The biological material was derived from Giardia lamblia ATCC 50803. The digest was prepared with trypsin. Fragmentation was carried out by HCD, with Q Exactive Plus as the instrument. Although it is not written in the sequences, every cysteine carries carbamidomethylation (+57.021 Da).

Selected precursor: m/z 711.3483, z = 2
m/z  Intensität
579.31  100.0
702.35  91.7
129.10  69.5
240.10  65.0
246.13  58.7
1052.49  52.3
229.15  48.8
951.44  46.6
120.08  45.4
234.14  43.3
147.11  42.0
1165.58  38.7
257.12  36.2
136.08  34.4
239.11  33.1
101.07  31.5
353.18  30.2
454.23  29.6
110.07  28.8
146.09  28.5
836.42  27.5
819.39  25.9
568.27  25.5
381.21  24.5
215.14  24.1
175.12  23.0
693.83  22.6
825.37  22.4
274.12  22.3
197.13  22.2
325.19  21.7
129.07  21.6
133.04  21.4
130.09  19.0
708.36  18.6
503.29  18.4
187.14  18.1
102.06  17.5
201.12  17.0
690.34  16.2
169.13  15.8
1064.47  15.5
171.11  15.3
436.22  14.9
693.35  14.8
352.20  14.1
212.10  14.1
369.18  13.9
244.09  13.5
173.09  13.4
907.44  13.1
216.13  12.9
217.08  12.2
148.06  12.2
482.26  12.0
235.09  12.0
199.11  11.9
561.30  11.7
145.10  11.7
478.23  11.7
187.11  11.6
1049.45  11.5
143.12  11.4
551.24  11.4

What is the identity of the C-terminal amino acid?
Lysine, K.

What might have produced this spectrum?
QQLTDQEPTFSK
Match confidence: very strong

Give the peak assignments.
* 147.11 = y1
* 234.14 = y2
* 381.21 = y3
* 482.26 = y4
* 579.31 = y5
* 708.36 = y6
* 836.42 = y7
* 951.44 = y8
* 1052.49 = y9
* 1165.58 = y10
* 257.12 = b2
* 129.10 = y1-H2O
* 130.09 = y1-NH3
* 216.13 = y2-H2O
* 561.30 = y5-H2O
* 690.34 = y6-H2O
* 819.39 = y7-NH3
* 239.11 = b2-H2O
* 240.10 = b2-NH3
* 352.20 = b3-H2O
* 353.18 = b3-NH3
* 454.23 = b4-NH3
* 568.27 = b5-H2O
* 825.37 = b7-H2O
* 101.07 = a1
* 702.35 = precursor-H2O²⁺
* 171.11 = PT-CO internal
* 187.14 = LT-CO internal
* 197.13 = LT-H2O internal
* 199.11 = PT internal
* 215.14 = LT internal
* 217.08 = TD internal
* 244.09 = DQ internal
* 102.06 = immonium E
* 120.08 = immonium F

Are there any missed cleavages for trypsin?
No missed sites.

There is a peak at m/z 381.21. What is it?
What appears at m/z 381.21 is y3, namely the last 3 residues (FSK), charge 1+.

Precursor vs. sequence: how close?
Calculated m/z: 711.3490; error: -1.0 ppm.